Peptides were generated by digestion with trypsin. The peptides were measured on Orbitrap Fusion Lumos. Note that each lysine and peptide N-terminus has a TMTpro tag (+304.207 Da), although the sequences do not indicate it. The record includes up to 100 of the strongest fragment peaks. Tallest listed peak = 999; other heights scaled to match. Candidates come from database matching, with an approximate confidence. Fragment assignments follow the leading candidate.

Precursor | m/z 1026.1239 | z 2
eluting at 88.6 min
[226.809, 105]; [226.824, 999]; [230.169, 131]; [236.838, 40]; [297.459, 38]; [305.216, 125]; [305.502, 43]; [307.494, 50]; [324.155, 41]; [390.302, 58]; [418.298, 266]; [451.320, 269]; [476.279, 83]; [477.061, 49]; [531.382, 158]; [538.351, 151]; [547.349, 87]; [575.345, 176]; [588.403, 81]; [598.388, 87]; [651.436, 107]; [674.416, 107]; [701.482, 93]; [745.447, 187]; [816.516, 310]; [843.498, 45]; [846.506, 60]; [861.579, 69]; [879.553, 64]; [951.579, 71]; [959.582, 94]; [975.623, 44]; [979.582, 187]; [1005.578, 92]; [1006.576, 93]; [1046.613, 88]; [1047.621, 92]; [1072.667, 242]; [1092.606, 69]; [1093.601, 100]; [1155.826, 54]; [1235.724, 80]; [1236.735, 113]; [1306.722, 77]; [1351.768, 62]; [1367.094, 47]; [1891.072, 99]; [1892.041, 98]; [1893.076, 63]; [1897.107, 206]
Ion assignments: b5 = 816.516, y1 = 451.320, b1 = 418.298, y8 = 1072.667, b6 = 979.582, b2 = 531.382, y2 = 538.351, tag ion = 305.216, y9 M+1 = 1236.735, y3 = 651.436, b4 = 701.482, b3 = 588.403, y9 = 1235.724, a6 = 951.579, y5 = 861.579, a1 = 390.302, y7 = 975.623
Best match: LLGLDYPGGPLLSK
Chance of being right: 99%
Other contenders: none in contention
Elemental formula: C84[13C]14H161N17[15N]4O25
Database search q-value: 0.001
Precursor neutral mass: 2050.233 Da
Stretches of unproven order: P10-L11